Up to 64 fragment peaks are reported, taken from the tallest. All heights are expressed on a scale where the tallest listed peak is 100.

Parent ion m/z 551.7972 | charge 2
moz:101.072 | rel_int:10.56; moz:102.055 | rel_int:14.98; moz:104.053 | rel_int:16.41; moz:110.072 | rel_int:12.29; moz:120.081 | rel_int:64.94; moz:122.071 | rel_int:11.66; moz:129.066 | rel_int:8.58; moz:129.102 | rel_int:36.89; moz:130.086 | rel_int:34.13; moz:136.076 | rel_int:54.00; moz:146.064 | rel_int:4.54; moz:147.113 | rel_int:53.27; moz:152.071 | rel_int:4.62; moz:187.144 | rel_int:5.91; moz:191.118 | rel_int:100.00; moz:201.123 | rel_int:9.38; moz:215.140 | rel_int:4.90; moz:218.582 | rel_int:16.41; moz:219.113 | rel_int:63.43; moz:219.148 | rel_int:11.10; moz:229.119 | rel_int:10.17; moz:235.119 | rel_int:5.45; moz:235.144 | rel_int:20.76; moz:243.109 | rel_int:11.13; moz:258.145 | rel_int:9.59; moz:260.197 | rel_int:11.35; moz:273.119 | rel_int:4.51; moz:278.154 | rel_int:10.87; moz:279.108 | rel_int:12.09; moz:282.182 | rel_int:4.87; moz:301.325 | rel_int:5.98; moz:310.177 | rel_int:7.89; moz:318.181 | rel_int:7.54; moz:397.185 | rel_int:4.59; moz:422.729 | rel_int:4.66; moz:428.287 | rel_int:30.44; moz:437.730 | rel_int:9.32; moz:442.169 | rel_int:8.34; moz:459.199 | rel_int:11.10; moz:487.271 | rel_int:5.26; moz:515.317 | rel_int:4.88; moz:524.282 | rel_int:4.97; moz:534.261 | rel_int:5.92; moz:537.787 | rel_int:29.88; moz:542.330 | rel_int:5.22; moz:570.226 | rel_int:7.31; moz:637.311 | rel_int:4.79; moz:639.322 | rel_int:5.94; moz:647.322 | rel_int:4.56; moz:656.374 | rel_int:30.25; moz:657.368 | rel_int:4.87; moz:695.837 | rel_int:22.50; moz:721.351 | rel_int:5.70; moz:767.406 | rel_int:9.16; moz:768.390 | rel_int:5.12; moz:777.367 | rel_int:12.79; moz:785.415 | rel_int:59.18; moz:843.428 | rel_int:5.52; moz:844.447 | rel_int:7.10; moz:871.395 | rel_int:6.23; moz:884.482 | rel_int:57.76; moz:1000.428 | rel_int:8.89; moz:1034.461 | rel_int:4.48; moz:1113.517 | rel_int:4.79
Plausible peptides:
#1 AFVENNPAIK 99%
Precursor mass error: -1.8 ppm; Share of listed intensity explained: 58%; Backbone bonds with an ion: 7 of 9; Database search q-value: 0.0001; Species: Mus musculus; Observed mass: 1101.580 Da
Ions assigned: 102.055 = E immonium, 120.081 = F immonium, 129.102 = y(1)-H2O, 130.086 = y(1)-NH3, 147.113 = y(1), 191.118 = a(2), 201.123 = internal-VE-CO, 219.113 = b(2), 229.119 = internal-VE, 260.197 = y(2), 282.182 = internal-PAI, 318.181 = b(3), 397.185 = internal-NNPA, 428.287 = y(4), 542.330 = y(5), 656.374 = y(6), 767.406 = y(7)-H2O, 768.390 = y(7)-NH3, 785.415 = y(7), 884.482 = y(8)

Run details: Organism of origin: Mus musculus. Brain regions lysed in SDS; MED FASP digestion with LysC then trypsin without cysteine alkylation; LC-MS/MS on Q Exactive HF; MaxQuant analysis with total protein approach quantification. The sample: strain: C57BL/10J; extract: SDS lysate, MED FASP LysC and trypsin digest. The digesting enzyme was trypsin. Tandem mass spectra were obtained on Q Exactive HF by means of HCD fragmentation.